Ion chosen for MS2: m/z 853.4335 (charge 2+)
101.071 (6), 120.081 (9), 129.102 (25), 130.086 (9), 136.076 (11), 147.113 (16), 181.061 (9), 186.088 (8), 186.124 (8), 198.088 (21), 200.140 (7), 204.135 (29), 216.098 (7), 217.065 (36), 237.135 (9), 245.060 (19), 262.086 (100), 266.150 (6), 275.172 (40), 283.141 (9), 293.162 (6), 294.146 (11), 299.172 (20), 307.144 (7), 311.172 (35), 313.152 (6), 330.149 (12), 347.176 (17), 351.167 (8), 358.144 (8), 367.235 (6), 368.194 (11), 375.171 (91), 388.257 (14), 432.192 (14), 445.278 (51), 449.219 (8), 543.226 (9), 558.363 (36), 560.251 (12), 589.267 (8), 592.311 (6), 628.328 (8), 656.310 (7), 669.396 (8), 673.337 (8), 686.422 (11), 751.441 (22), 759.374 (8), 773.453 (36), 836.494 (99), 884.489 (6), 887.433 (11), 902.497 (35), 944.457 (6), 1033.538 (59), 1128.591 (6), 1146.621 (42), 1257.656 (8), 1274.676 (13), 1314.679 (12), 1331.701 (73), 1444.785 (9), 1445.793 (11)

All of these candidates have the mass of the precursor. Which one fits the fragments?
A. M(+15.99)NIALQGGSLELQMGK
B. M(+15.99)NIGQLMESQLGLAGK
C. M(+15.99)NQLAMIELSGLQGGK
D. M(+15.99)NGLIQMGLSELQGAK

B - M(+15.99)NIGQLMESQLGLAGK.

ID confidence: very high, 99%
Annotated peaks: 101.071 imm(Q); 129.102 y1-H2O; 130.086 y1-NH3; 147.113 y1; 186.088 int GQ; 186.124 y2-H2O; 198.088 b2-CH4SO; 204.135 y2; 216.098 int SQ; 245.060 b2-NH3; 262.086 b2; 275.172 y3; 299.172 int IGQ; 311.172 b3-CH4SO; 347.176 a3; 358.144 b3-NH3; 368.194 b4-CH4SO; 375.171 b3; 388.257 y4; 432.192 b4; 445.278 y5; 543.226 b5-NH3; 558.363 y6; 560.251 b5; 656.310 b6-NH3; 669.396 y7-NH3; 673.337 b6; 686.422 y7; 773.453 y8; 884.489 y9-H2O; 902.497 y9; 1033.538 y10; 1146.621 y11; 1257.656 y12-NH3; 1274.676 y12; 1314.679 y13-NH3; 1331.701 y13; 1444.785 y14; 1445.793 y14 isotope